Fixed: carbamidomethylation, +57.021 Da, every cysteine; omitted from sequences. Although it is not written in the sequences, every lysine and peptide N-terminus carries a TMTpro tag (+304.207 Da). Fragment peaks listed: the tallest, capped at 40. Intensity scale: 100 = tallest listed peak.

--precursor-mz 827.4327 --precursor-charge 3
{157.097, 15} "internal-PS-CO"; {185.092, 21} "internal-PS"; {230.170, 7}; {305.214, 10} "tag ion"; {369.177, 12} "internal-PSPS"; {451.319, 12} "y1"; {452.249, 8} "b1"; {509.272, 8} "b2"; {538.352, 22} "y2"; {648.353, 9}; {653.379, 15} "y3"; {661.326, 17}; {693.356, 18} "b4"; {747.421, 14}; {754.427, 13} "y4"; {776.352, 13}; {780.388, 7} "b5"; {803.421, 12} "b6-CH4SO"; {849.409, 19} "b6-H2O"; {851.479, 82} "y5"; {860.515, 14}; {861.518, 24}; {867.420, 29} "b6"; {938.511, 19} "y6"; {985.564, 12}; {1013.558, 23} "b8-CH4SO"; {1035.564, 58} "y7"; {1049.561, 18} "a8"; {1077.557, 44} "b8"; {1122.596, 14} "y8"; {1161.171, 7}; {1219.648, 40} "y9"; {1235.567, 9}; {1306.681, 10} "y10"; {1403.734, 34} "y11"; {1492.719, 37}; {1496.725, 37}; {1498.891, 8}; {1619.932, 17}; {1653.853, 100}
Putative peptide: M[Oxidation]GPSSSPIPSPSPSPTDSK
Est. probability: 99%
Next best: none in contention
Molecular formula: C94[13C]14H176N22[15N]4O37S
Calculated monoisotopic mass: 2479.2762 Da
Precursor mass error: +0.0 ppm
Intensity explained: 63%
Bond coverage: 16 of 18
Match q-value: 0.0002
Source protein: Protein kinase C gamma type (Prkcg, P63319)
Position in protein: 317-335
Species: Rattus norvegicus
Precursor neutral mass: 2479.276 Da

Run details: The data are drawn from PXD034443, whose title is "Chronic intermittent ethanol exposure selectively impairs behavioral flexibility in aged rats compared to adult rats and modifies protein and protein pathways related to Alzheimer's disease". The sample material stems from Rattus norvegicus. Recorded for this sample: material: hippocampus; time: young adult (8 weeks old at start); tmt mix: ethanol gavage and water gavage rats; fraction: 24. Protease used: trypsin. The experiment used Q Exactive HF as its mass spectrometer.